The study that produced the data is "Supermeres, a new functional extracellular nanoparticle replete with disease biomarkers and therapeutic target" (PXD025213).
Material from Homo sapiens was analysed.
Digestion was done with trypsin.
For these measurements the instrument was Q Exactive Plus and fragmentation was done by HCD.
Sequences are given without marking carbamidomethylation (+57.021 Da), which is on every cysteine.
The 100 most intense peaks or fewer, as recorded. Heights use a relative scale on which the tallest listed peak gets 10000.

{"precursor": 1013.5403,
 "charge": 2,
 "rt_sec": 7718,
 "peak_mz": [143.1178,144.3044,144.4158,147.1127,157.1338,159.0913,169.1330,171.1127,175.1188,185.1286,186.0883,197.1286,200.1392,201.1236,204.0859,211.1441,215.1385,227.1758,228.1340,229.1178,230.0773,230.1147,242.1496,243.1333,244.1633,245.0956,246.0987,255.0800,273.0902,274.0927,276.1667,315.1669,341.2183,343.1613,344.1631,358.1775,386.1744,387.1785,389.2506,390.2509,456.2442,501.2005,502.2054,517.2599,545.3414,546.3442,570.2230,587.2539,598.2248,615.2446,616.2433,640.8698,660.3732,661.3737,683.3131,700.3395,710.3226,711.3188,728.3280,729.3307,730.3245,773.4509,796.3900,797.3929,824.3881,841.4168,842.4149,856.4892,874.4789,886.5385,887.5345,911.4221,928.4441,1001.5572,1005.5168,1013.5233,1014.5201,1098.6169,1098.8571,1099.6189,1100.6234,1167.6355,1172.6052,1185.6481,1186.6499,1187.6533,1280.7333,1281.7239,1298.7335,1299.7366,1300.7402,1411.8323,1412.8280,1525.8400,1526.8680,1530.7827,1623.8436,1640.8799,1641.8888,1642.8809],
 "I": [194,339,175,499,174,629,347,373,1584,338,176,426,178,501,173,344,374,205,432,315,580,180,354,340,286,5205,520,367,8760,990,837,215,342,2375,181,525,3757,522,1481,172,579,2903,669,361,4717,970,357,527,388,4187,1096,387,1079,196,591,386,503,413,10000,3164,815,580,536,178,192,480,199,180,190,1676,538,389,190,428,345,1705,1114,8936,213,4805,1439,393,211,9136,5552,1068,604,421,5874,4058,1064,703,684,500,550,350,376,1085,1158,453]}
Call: [+26.0157]-DMIDNLLSPDLIDGVLTR
Conf.: good, 85%
Error: +10.3 ppm
Explained intensity: 88%
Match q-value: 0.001
Source protein: Glia-derived nexin (SERPINE2, P07093)
Species: Homo sapiens
Measured neutral mass: 2025.066 Da
Fragment ions: 175.1188 y1+ +R, 276.1667 y2+ +T, 389.2506 y3+ +L, 545.3414 y5+ +GV, 660.3732 y6+ +D, 773.4509 y7+ +I, 886.5385 y8+ +L, 1001.5572 y9+ +D, 1098.6169 y10+ +P, 1185.6481 y11+ +S, 1298.7335 y12+ +L, 1640.8799 y15+ +DNL, 273.0902 b2+ +[+26.0157]-DM, 386.1744 b3+ +I, 501.2005 b4+ +D, 615.2446 b5+ +N, 728.3280 b6+ +L, 841.4168 b7+ +L, 928.4441 b8+ +S, 1167.6355 y11-H2O+, 1280.7333 y12-H2O+, 640.8698 y12-H2O++, 1623.8436 y15-NH3+, 255.0800 b2-H2O+, 710.3226 b6-H2O+, 824.3881 b7-NH3+, 911.4221 b8-NH3+, 245.0956 a2+, 358.1775 a3+, 1013.5233 parent++, 197.1286 int. LT-H2O, 200.1392 int. NL-CO, 201.1236 int. LS, 215.1385 int. LT, 227.1758 int. LL, 228.1340 int. NL, 229.1178 int. ID, 230.0773 int. DN, 341.2183 int. NLL, 343.1613 int. IDN, 456.2442 int. IDNL, 246.0987 a2+ isotope, 274.0927 b2+ isotope, 344.1631 int. IDN isotope, 387.1785 b3+ isotope, 390.2509 y3+ isotope, 502.2054 b4+ isotope, 546.3442 y5+ isotope, 616.2433 b5+ isotope, 661.3737 y6+ isotope, 729.3307 b6+ isotope, 842.4149 b7+ isotope, 887.5345 y8+ isotope, 1099.6189 y10+ isotope, 1100.6234 y10+ 2nd isotope, 1186.6499 y11+ isotope, 1187.6533 y11+ 2nd isotope, 1299.7366 y12+ isotope, 1300.7402 y12+ 2nd isotope, 1641.8888 y15+ isotope, 1642.8809 y15+ 2nd isotope